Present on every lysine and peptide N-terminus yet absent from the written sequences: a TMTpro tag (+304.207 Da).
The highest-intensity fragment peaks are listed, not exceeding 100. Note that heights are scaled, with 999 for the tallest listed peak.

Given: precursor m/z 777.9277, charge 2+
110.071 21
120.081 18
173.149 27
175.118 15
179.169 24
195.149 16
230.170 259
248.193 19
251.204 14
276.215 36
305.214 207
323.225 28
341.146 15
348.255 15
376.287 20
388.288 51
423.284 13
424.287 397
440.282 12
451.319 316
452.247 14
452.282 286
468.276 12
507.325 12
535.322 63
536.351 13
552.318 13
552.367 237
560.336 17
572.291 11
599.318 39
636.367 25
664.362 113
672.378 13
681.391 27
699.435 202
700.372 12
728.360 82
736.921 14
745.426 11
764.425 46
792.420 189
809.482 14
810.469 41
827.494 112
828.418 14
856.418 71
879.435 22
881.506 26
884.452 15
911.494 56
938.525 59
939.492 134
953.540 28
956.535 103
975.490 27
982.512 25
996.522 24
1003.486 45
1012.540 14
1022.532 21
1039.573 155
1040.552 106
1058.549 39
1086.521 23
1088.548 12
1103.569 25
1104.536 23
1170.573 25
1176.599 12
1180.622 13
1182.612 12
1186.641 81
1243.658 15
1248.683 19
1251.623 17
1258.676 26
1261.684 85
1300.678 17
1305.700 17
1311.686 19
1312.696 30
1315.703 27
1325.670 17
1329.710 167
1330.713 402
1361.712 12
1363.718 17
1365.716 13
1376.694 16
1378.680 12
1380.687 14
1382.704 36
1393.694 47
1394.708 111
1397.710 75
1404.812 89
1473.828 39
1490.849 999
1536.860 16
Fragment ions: 451.319: y1+ | 552.367: y2+ | 699.435: y3+ | 827.494: y4+ | 956.535: y5+ | 1103.569: y6+ | 452.282: b1+ | 599.318: b2+ | 728.360: b3+ | 856.418: b4+ | 1003.486: b5+ | 1104.536: b6+ | 809.482: y4-H2O+ | 810.469: y4-NH3+ | 938.525: y5-H2O+ | 1039.573: y6-CH4SO+ | 535.322: b2-CH4SO+ | 664.362: b3-CH4SO+ | 792.420: b4-CH4SO+ | 939.492: b5-CH4SO+ | 1086.521: b6-H2O+ | 424.287: a1+ | 700.372: a3+ | 828.418: a4+ | 975.490: a5+ | 120.081: Imm-F | 305.214: intact tag
Candidate peptides:
- FM[Oxidation]EQFTK (high)
Modifications: oxidation on M2; Formula: C59[13C]14H113N11[15N]4O19S; Monoisotopic mass: 1553.8409 Da; Precursor error: -0.0 ppm; Explained intensity: 45%; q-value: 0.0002; Protein: Huntingtin-interacting protein 1 (Hip1, Q8VD75); Precursor neutral mass: 1553.841 Da

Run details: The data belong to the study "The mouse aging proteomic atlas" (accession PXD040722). The biological source of the sample is Mus musculus. Experimental condition: strain: C57BL/6J; genotype: wild type; mixed in run: ages 6, 15, 24 and 30 months. Digestion of the proteins employed trypsin. Which instrument? Orbitrap Fusion Lumos.